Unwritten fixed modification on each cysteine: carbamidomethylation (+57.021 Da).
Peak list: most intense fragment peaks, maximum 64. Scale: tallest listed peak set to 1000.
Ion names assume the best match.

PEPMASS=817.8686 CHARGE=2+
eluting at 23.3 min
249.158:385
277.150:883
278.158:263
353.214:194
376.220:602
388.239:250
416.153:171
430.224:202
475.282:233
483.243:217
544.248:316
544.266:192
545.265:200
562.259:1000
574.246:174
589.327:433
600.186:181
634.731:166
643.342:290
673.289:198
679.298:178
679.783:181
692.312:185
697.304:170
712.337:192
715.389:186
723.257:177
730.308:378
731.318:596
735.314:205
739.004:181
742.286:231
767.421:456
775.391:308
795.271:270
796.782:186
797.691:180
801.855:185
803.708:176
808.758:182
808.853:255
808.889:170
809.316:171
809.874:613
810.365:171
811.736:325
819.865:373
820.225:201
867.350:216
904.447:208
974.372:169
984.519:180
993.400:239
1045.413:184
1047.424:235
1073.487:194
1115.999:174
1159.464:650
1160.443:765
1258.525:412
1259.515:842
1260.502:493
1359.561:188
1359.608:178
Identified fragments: no assignments
Candidates: not identified
Measured neutral mass: 1633.723 Da

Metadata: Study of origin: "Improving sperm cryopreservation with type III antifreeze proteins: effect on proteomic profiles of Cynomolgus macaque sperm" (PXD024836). The sample: organism: Macaca fascicularis; material: sperm. Digest: trypsin. Instrument | timsTOF Pro.